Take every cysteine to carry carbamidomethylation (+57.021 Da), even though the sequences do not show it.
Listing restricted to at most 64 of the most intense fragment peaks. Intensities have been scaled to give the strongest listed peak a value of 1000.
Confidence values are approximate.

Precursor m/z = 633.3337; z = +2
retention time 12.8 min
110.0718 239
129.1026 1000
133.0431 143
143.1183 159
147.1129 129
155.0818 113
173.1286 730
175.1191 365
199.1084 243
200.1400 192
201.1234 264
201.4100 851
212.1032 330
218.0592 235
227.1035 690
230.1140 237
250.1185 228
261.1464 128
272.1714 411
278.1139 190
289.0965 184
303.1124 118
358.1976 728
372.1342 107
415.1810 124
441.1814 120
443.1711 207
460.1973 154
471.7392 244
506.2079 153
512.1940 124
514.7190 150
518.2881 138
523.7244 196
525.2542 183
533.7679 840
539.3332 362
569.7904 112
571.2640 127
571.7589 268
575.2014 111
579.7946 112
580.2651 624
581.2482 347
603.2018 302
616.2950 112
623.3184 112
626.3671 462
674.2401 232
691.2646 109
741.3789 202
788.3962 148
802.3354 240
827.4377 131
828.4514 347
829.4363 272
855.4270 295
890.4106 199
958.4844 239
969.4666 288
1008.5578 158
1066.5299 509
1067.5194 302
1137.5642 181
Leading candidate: KAPNNDSPAVPR
Confidence: 99%
Mods: none; Elemental formula: C53H88N18O18; Backbone bonds with an ion: 9 of 11; Precursor neutral mass: 1264.653 Da
Matched peaks:
| m/z | ion |
|---|---|
| 175.1191 | y1 |
| 272.1714 | y2 |
| 539.3332 | y5 |
| 626.3671 | y6 |
| 741.3789 | y7 |
| 855.4270 | y8 |
| 969.4666 | y9 |
| 1066.5299 | y10 |
| 533.7679 | y10^2 |
| 1137.5642 | y11 |
| 200.1400 | b2 |
| 525.2542 | y10-17^2 |

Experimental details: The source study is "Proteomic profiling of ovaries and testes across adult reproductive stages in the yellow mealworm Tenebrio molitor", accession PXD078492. The origin of the sample is Tenebrio molitor. Experimental condition: material: ovary; time: 1 days post-eclosion. enzyme=trypsin. Fragmentation by HCD; spectra measured on Q Exactive HF.